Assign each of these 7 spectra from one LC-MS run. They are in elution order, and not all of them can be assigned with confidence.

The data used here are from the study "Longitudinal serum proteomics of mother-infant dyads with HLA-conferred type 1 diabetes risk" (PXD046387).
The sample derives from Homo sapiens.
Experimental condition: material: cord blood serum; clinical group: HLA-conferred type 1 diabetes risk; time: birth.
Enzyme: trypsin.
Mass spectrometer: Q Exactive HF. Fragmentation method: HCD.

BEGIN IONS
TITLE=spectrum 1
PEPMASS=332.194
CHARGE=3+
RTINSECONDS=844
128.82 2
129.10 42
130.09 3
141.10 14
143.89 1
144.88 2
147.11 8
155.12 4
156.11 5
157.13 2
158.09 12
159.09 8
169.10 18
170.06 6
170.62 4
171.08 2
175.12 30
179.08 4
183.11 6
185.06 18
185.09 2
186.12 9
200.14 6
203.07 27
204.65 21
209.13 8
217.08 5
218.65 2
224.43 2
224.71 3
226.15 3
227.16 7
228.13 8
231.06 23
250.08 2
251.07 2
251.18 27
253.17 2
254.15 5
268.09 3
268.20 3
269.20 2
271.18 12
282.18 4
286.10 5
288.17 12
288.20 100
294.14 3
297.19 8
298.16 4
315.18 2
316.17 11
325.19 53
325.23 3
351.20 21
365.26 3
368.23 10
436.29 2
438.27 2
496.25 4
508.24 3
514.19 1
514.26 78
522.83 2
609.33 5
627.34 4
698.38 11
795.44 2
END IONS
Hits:
1. AKPALED(-18.01)LR	moderate
2. AKPALE(-18.01)DLR	very low
Protein: Apolipoprotein A-I (APOA1, P02647)
Annotated peaks for the first candidate: {"141.10": "int. PA-28", "158.09": "y1-17", "169.10": "int. PA", "175.12": "y1", "183.11": "b2-17", "200.14": "b2", "226.15": "int. KP", "269.20": "a3", "271.18": "y2-17", "282.18": "int. PAL", "288.20": "y2", "297.19": "b3", "351.20": "b4-17", "368.23": "b4", "496.25": "y4-18", "508.24": "int. PALED(-18.01)", "514.26": "y4", "609.33": "y5-18", "627.34": "y5", "698.38": "y6", "795.44": "y7"}

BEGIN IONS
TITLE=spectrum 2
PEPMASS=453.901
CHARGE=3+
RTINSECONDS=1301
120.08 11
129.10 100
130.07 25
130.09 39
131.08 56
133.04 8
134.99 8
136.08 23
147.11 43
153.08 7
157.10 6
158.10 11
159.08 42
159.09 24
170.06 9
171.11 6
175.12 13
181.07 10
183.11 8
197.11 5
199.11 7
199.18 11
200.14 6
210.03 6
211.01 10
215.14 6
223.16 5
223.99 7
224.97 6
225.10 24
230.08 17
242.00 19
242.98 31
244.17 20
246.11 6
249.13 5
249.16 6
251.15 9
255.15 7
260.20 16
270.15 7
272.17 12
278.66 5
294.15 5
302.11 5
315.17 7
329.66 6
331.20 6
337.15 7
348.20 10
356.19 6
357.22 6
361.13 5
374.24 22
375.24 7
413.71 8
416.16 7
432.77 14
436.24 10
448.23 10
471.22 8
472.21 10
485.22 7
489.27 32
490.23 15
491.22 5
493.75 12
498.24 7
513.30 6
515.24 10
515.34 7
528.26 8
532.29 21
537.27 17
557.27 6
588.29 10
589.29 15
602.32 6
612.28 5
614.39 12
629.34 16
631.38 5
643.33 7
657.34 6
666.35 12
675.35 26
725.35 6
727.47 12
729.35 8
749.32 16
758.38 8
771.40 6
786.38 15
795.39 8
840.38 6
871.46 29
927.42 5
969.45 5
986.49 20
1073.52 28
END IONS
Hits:
1. KSASDLT(-18.01)WDNLK	high
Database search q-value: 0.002; Protein: Serotransferrin (TF, P02787)
Annotated peaks: {"129.10": "y1-18", "130.09": "y1-17", "147.11": "y1", "159.09": "W immonium", "199.11": "b2-17", "246.11": "int. SAS", "260.20": "y2", "329.66": "y5-17^2", "356.19": "b4-18", "357.22": "y3-17", "361.13": "int. SASD", "374.24": "y3", "416.16": "int. WDN", "436.24": "y7^2", "448.23": "parent-17^3", "471.22": "b5-18", "472.21": "b5-17", "485.22": "b9-17^2", "489.27": "y4", "493.75": "y8^2", "498.24": "int. DLT(-18.01)W", "528.26": "y9-18^2", "537.27": "y9^2", "602.32": "b6", "657.34": "y5-18", "675.35": "y5", "758.38": "y6", "871.46": "y7", "986.49": "y8", "1073.52": "y9"}

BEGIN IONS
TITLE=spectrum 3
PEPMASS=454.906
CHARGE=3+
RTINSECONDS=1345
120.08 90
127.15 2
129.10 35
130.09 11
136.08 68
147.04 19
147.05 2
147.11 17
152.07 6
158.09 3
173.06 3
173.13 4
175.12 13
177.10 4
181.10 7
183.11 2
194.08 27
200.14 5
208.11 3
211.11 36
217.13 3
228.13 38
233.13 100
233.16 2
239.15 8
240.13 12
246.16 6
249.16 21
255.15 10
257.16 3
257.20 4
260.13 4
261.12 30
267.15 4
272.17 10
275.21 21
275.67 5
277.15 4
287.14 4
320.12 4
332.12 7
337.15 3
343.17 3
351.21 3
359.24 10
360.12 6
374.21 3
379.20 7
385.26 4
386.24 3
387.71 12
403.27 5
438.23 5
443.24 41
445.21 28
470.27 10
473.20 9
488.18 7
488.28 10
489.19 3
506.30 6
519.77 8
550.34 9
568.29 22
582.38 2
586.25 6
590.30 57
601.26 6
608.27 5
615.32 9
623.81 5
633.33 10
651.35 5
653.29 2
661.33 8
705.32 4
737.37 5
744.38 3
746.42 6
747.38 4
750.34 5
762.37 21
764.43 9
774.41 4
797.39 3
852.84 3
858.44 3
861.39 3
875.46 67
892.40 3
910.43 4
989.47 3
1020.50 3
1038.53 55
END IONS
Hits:
1. VQPYLD(-18.01)DFQKK	low
2. VQPYLDD(-18.01)FQKK	low
Protein: Apolipoprotein A-I (APOA1, P02647)
Annotated peaks for the first candidate: {"120.08": "F immonium", "129.10": "y1-18", "130.09": "y1-17", "136.08": "Y immonium", "147.11": "y1", "200.14": "a2", "211.11": "b2-17", "228.13": "b2", "233.13": "int. PY-28", "249.16": "int. YL-28", "257.16": "int. QK", "257.20": "y2-18", "261.12": "int. PY", "275.21": "y2", "275.67": "y4^2", "277.15": "int. YL", "360.12": "int. D(-18.01)DF", "374.21": "int. PYL", "385.26": "y3-18", "386.24": "y3-17", "403.27": "y3", "438.23": "y7^2", "473.20": "int. LD(-18.01)DF", "488.18": "int. D(-18.01)DFQ", "519.77": "y8^2", "550.34": "y4", "568.29": "y9^2", "586.25": "int. PYLD(-18.01)D", "623.81": "y10-17^2", "762.37": "y6", "858.44": "y7-17", "875.46": "y7", "1038.53": "y8"}

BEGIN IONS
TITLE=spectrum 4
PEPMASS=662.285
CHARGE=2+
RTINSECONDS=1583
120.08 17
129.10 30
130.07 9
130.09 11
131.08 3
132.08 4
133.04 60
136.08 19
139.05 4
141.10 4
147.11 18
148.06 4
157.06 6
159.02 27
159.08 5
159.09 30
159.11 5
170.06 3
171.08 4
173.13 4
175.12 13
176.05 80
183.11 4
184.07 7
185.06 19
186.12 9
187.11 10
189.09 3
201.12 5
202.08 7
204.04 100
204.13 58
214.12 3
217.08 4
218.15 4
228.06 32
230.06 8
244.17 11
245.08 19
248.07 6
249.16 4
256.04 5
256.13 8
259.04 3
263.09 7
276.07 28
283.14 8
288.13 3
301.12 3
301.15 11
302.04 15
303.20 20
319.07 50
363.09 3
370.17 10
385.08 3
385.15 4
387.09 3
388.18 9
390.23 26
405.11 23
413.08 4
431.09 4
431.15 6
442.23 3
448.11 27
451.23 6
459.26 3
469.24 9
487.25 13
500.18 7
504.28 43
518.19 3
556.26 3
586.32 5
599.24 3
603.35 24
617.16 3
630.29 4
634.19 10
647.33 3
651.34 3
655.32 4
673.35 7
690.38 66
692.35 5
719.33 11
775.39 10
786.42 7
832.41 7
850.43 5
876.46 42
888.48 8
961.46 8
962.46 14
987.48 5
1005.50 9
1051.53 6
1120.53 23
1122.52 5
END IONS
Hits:
1. (+43.01)-C(+57.02)DEWSVNSVGK	high
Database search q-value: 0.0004; Protein: Serotransferrin (TF, P02787)
Annotated peaks: {"129.10": "y1-18", "130.09": "y1-17", "133.04": "C(cam) immonium", "147.11": "y1", "159.09": "W immonium", "176.05": "a1", "184.07": "int. NS-18", "186.12": "y2-18", "187.11": "y2-17", "202.08": "int. NS", "204.04": "b1", "204.13": "y2", "214.12": "int. VN", "217.08": "int. DE-28", "245.08": "int. DE", "283.14": "int. SVN-18", "301.15": "int. SVN", "303.20": "y3", "319.07": "b2", "388.18": "int. SVNS", "390.23": "y4", "431.15": "int. DEW", "448.11": "b3", "487.25": "y5-17", "504.28": "y5", "518.19": "int. DEWS", "586.32": "y6-17", "603.35": "y6", "634.19": "b4", "673.35": "y7-17", "690.38": "y7", "876.46": "y8", "987.48": "y9-18", "1005.50": "y9", "1120.53": "y10"}

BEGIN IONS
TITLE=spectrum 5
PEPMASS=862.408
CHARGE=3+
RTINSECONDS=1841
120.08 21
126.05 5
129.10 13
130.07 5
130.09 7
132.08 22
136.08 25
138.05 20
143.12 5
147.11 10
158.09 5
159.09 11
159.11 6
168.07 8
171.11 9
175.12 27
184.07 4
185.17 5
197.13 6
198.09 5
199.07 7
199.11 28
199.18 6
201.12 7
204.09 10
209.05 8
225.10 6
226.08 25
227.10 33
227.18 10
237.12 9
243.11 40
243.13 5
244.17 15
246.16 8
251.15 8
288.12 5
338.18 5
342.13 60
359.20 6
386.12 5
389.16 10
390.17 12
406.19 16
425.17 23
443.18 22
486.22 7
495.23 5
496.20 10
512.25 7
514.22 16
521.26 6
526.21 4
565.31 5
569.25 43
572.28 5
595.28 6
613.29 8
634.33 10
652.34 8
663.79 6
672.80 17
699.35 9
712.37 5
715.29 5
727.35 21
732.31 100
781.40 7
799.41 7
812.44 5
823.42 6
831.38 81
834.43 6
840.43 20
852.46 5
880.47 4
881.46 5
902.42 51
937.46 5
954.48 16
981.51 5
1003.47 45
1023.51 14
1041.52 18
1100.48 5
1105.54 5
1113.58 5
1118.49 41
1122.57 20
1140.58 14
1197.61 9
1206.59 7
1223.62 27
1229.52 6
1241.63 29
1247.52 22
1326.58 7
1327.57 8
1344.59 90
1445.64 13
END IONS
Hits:
1. NSLYLQM(+15.99)N(+0.98)SLRAGDTAVYYC(+57.02)AR picked at isotope +2	low
2. NSLYLQM(+15.99)NSLRAGDTAVYYC(+57.02)AR picked at isotope +3	very low
3. NSLYLQ(+0.98)M(+15.99)NSLRAGDTAVYYC(+57.02)AR picked at isotope +2	very low
Protein: Immunoglobulin heavy variable 3-13 (IGHV3-13, P01766)
Annotated peaks for the first candidate: {"136.08": "Y immonium", "158.09": "y1-17", "175.12": "y1", "184.07": "b2-18", "246.16": "y2", "288.12": "int. DTA", "389.16": "y3-17", "406.19": "y3", "569.25": "y4", "715.29": "y5-17", "732.31": "y5", "831.38": "y6", "902.42": "y7", "1003.47": "y8", "1100.48": "y9-18", "1118.49": "y9", "1229.52": "y11-17"}

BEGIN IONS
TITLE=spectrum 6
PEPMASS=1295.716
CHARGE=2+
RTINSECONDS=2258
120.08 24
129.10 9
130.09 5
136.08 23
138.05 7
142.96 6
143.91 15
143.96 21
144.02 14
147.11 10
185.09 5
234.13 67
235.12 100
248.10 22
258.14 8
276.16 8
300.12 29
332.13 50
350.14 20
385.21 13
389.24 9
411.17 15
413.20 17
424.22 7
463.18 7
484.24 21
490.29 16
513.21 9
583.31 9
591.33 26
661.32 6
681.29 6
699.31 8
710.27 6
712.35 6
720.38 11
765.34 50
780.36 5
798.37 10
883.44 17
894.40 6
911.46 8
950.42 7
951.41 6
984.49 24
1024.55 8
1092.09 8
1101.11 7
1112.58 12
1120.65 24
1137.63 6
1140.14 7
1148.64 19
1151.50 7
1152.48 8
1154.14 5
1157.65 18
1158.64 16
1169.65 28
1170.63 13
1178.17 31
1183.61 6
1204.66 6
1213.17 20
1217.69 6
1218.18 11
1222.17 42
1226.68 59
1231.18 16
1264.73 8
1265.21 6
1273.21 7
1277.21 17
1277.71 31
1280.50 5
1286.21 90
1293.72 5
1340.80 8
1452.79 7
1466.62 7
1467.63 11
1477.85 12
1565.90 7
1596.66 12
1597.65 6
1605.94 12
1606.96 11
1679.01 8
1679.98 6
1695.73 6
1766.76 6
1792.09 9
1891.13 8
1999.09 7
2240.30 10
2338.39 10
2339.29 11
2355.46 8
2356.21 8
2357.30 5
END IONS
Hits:
1. HPDYSVVLLLRLAKTYETTLEK picked at isotope +1	very high
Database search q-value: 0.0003; Protein: Albumin (ALB, P02768)
Annotated peaks: {"129.10": "y1-18", "130.09": "y1-17", "136.08": "Y immonium", "147.11": "y1", "235.12": "b2", "258.14": "y2-18", "276.16": "y2", "332.13": "b3-18", "350.14": "b3", "389.24": "y3", "463.18": "int. PDYS", "490.29": "y4", "513.21": "b4", "591.33": "y5", "661.32": "int. PDYSVV", "681.29": "b6-18", "699.31": "b6", "720.38": "y6", "780.36": "b7-18", "798.37": "b7", "883.44": "y7", "911.46": "b8", "984.49": "y8", "1024.55": "b9", "1092.09": "b19-18^2", "1101.11": "b19^2", "1112.58": "y9", "1120.65": "y19^2", "1137.63": "b10", "1148.64": "b20-18^2", "1157.65": "b20^2", "1169.65": "y20-17^2", "1178.17": "y20^2", "1183.61": "y10", "1213.17": "b21-18^2", "1217.69": "y21-18^2", "1218.18": "y21-17^2", "1222.17": "b21^2", "1226.68": "y21^2", "1286.21": "parent-18^2", "1293.72": "b11", "1452.79": "y12", "1477.85": "b13", "1565.90": "y13", "1605.94": "b14", "1792.09": "y15", "1891.13": "y16", "1999.09": "b17", "2240.30": "y19"}

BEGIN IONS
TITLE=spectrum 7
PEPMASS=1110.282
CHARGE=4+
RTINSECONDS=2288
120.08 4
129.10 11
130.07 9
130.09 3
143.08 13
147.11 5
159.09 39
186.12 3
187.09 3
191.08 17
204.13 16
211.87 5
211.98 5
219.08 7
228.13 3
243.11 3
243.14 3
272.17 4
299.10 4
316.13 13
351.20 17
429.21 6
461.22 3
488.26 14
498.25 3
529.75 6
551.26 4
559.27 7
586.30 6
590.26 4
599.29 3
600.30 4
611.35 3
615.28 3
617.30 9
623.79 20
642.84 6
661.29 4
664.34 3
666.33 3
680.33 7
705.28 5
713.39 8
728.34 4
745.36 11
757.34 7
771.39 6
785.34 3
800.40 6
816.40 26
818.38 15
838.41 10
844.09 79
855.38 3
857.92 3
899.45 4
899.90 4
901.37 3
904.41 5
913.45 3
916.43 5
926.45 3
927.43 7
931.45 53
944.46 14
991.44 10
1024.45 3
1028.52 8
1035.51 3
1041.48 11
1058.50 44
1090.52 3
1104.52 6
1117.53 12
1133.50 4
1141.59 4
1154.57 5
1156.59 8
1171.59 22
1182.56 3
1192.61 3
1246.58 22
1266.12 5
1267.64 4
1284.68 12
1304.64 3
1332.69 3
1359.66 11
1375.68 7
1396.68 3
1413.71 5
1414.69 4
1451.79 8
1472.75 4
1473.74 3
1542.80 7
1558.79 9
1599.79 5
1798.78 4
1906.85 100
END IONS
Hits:
1. GHSQHLEHLLFYGAEPGAQNASGNTALHIC(+57.02)ALYNKETC(+57.02)AR picked at isotope +2	low
Annotated peaks: {"120.08": "F immonium", "818.38": "y13^2", "1024.45": "y8-17", "1041.48": "y8", "1154.57": "y9", "1182.56": "y21^2", "1246.58": "y22^2", "1267.64": "b35^3", "1414.69": "y38^3"}